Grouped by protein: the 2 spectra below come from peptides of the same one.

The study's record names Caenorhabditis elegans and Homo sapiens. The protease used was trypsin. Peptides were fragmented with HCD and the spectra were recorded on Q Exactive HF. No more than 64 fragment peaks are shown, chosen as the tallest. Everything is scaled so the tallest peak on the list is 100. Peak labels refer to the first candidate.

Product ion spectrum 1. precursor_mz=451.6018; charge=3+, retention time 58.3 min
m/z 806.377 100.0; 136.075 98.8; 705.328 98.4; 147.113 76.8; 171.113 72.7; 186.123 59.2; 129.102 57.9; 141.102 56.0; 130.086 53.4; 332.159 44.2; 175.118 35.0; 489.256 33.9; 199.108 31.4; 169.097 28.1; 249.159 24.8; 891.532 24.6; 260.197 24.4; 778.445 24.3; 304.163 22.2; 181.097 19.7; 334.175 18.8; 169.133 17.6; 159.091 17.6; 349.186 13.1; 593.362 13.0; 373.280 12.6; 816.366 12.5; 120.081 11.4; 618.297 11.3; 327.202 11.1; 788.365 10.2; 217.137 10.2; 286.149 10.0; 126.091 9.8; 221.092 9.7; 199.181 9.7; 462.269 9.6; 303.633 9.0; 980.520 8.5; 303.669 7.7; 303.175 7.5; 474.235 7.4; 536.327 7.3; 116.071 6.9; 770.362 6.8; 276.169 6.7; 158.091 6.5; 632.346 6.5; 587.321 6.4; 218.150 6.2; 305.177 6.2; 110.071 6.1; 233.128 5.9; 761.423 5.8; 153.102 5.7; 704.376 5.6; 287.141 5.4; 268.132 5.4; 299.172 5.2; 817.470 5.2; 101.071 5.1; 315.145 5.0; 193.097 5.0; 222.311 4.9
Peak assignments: y1 147.11; y2 260.20; y3 373.28; y5 593.36; y7 778.45; y8 891.53; b1 171.11; b2 334.18; b3 462.27; b8 980.52; y1-H2O 129.10; y1-NH3 130.09; y7-NH3 761.42; internal IGQ 299.17; immonium Q 101.07; immonium Y 136.08
Best candidate: [+57.0215]-IYKIGQGYLIK
Probability correct: 0.85

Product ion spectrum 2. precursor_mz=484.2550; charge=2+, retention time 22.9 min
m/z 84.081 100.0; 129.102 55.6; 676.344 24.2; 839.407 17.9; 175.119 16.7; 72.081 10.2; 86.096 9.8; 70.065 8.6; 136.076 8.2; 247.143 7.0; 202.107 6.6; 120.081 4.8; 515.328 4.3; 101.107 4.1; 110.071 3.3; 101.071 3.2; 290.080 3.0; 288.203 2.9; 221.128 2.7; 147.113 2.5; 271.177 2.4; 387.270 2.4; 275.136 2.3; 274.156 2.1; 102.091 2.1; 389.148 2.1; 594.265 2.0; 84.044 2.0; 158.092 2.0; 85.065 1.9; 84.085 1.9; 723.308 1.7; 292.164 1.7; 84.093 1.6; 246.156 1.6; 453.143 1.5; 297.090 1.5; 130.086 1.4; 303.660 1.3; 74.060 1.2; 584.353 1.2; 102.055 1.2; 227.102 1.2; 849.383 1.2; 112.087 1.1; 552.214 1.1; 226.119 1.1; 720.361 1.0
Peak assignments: y1 175.12; y2 288.20; y3 387.27; y5 676.34; y6 839.41; b2 292.16; y1-NH3 158.09; y2-NH3 271.18; b2-H2O 274.16; b2-NH3 275.14; a1 101.11; internal C[+57.0215]Q[+0.9840]V 389.15; internal YC[+57.0215]Q[+0.9840] 453.14; internal YC[+57.0215]Q[+0.9840]V 552.21; immonium V 72.08; immonium K-NH3 84.08; immonium L/I 86.10; immonium R-NH3 112.09; immonium Y 136.08
Best candidate: KYC[+57.0215]Q[+0.9840]VIR
Probability correct: 0.99

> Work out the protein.
Large ribosomal subunit protein uL3 (RPL3, P39023, Homo sapiens).

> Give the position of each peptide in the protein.
KYCQVIR (155-161), IYKIGQGYLIK (284-294).

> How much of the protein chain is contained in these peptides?
Coverage by residue: 18 of 403 (4%).